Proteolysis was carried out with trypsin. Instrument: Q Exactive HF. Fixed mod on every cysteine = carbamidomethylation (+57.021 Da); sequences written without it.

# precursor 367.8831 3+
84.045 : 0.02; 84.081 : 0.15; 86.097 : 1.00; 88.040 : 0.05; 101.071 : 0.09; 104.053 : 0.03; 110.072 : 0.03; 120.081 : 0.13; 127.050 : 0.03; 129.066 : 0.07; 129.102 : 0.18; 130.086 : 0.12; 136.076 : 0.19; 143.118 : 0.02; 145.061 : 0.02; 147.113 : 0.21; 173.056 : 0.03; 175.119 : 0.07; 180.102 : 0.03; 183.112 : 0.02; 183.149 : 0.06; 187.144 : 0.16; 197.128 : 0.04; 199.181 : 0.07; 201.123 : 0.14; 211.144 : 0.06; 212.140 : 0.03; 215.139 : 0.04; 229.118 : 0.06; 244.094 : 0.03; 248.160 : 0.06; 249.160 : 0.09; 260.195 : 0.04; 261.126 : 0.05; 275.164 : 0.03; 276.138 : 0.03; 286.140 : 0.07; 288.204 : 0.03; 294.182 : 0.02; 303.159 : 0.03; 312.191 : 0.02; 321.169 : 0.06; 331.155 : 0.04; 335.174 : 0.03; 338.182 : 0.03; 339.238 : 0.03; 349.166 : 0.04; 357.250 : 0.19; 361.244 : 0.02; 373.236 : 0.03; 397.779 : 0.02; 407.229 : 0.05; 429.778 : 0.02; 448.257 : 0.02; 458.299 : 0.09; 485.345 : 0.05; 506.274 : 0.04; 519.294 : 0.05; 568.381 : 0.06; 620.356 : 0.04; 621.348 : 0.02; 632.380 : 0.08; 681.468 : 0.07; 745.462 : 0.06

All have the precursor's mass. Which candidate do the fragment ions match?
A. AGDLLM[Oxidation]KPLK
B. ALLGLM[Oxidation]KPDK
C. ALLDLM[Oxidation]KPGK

A: AGDLLM[Oxidation]KPLK. Matched fragment ions of the b and y series: 10 for A, 2 for B and 2 for C.

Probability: 0.99
Fragment matches: 86.10 Imm-L/I | 147.11 y1 | 357.25 y3 | 129.10 y1-H2O | 84.08 Imm-K-NH3 | 201.12 internal DL-CO | 130.09 y1-NH3 | 101.07 a2 | 632.38 y5 | 286.14 internal GDL | 129.07 b2 | 681.47 y6-CH4SO | 229.12 internal DL | 745.46 y6 | 211.14 internal PL | 568.38 y5-CH4SO | 183.15 internal PL-CO | 88.04 Imm-D | 261.13 internal LM[Oxidation] | 485.35 y4 | 260.20 y2 | 104.05 Imm-M | 173.06 internal GD | 276.14 internal M[Oxidation]K | 373.24 y6 2+ | 339.24 y3-H2O | 244.09 b3 | 429.78 y7 2+ | 397.78 y7-CH4SO 2+ | 145.06 internal GD-CO